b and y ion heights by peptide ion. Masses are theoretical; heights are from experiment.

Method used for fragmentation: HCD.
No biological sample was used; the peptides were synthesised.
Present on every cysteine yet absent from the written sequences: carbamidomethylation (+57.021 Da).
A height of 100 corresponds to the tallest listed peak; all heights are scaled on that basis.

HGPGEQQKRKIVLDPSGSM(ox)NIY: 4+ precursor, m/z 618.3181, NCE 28
182.081,"20.4"[y1+] 195.088,"9.2"[b2+] 295.165,"4.1"[y2+] 453.593,"2.0"[b12+++] 491.288,"5.1"[b13+++] 529.630,"22.4"[b14+++] 573.810,"2.0"[b10++] 590.992,"7.1"[b16+++] 609.999,"17.3"[b17+++] 630.352,"2.0"[b11++]
639.010,"42.8"[b18+++] 679.886,"3.1"[b12++] 688.021,"47.9"[b19+++] 726.036,"100.0"[b20+++] 727.044,"11.2"[y19+++] 736.428,"5.1"[b13++] 763.730,"8.2"[b21+++] 793.942,"28.6"[b14++] 885.984,"3.1"[b16++] 914.495,"4.1"[b17++]
958.011,"3.1"[b18++] 1031.529,"2.0"[b19++] 1088.550,"2.0"[b20++]

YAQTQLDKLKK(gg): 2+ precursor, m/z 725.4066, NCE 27
235.108,"22.0"[b2+] 261.156,"100.0"[y1+] 363.166,"37.0"[b3+] 389.251,"45.0"[y2+] 464.214,"21.0"[b4+] 502.335,"25.0"[y3+] 544.327,"16.0"[y8++] 592.273,"15.0"[b5+] 595.332,"6.0"[b10++] 608.356,"75.0"[y9++]
630.430,"37.0"[y4+] 643.875,"52.0"[y10++] 705.357,"10.0"[b6+] 745.457,"48.0"[y5+] 820.384,"18.0"[b7+] 858.541,"61.0"[y6+] 948.479,"12.0"[b8+] 986.599,"38.0"[y7+] 1061.563,"51.0"[b9+] 1087.647,"83.0"[y8+]
1189.658,"55.0"[b10+] 1215.706,"11.0"[y9+] 1286.743,"3.0"[y10+]

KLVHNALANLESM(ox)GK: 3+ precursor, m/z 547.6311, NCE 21
296.682,"11.1"[b5++] 332.200,"38.9"[b6++] 340.668,"11.1"[y6++] 388.742,"88.9"[b7++] 397.689,"27.8"[y7++] 424.261,"77.8"[b8++] 433.208,"11.1"[y8++] 438.202,"27.8"[y4+] 481.283,"61.1"[b9++] 489.750,"11.1"[y9++]
537.825,"77.8"[b10++] 567.244,"100.0"[y5+] 602.346,"16.7"[b11++] 650.819,"16.7"[y12++] 663.394,"16.7"[b6+] 680.328,"38.9"[y6+] 756.896,"11.1"[y14++] 776.478,"11.1"[b7+] 794.371,"55.6"[y7+] 847.515,"22.2"[b8+]
865.408,"61.1"[y8+] 961.558,"11.1"[b9+] 978.492,"11.1"[y9+]

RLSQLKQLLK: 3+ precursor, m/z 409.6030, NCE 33
147.113,"78.0"[y1+] 179.116,"1.0"[b3++] 243.145,"1.0"[b4++] 260.197,"30.0"[y2+] 270.192,"19.0"[b2+] 315.221,"1.0"[y5++] 357.224,"31.0"[b3+] 363.735,"5.0"[b6++] 371.763,"3.0"[y6++] 373.281,"17.0"[y3+]
427.764,"86.0"[b7++] 484.306,"80.0"[b8++] 485.283,"97.0"[b4+] 501.340,"22.0"[y4+] 540.848,"4.0"[b9++] 598.367,"100.0"[b5+] 629.434,"28.0"[y5+] 726.462,"78.0"[b6+] 742.519,"6.0"[y6+] 854.521,"13.0"[b7+]
967.605,"6.0"[b8+]

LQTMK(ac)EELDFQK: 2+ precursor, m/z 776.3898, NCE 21
147.113,"6.0"[y1+] 242.150,"55.0"[b2+] 275.171,"4.0"[y2+] 343.198,"22.0"[b3+] 422.240,"11.0"[y3+] 474.238,"3.0"[b4+] 537.267,"18.0"[y4+] 539.774,"4.0"[y8++] 644.344,"5.0"[b5+] 650.351,"6.0"[y5+]
655.818,"27.0"[y10++] 719.848,"12.0"[y11++] 773.386,"6.0"[b6+] 779.393,"7.0"[y6+] 902.429,"4.0"[b7+] 908.436,"30.0"[y7+] 1015.513,"12.0"[b8+] 1078.542,"29.0"[y8+] 1130.540,"12.0"[b9+] 1209.582,"21.0"[y9+]
1310.630,"100.0"[y10+] 1405.667,"6.0"[b11+]

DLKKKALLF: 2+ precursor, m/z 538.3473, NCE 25
166.086,"8.0"[y1+] 229.118,"3.0"[b2+] 279.170,"12.0"[y2+] 357.213,"1.0"[b3+] 399.266,"4.0"[b7++] 424.292,"22.0"[y7++] 455.808,"100.0"[b8++] 480.834,"46.0"[y8++] 485.308,"2.0"[b4+] 591.386,"4.0"[y5+]
613.403,"2.0"[b5+] 684.440,"2.0"[b6+] 719.481,"10.0"[y6+] 797.524,"8.0"[b7+] 847.576,"6.0"[y7+] 910.608,"3.0"[b8+]

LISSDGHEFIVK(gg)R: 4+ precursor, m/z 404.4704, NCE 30
175.119,"43.0"[y1+] 227.175,"30.0"[b2+] 258.666,"5.0"[y3++] 417.257,"66.0"[y2+] 516.325,"100.0"[y3+] 521.793,"47.0"[y7++] 550.304,"27.0"[y8++] 599.809,"4.0"[b11++] 607.817,"55.0"[y9++] 629.409,"45.0"[y4+]
651.333,"72.0"[y10++] 694.849,"64.0"[y11++] 776.478,"69.0"[y5+] 905.520,"64.0"[y6+] 1042.579,"5.0"[y7+] 1099.601,"4.0"[y8+]

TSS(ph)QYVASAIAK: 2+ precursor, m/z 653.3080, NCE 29
147.113,"11.0"[y1+] 189.087,"23.0"[b2+] 218.150,"23.0"[y2+] 331.234,"9.0"[y3+] 356.085,"2.0"[b3+] 402.271,"7.0"[y4+] 411.740,"4.0"[y8++] 475.769,"2.0"[y9++] 484.144,"2.0"[b4+] 489.303,"28.0"[y5+]
560.340,"83.0"[y6+] 647.207,"7.0"[b5+] 659.409,"100.0"[y7+] 822.472,"76.0"[y8+] 950.531,"16.0"[y9+] 1117.529,"13.0"[y10+] 1204.561,"2.0"[y11+]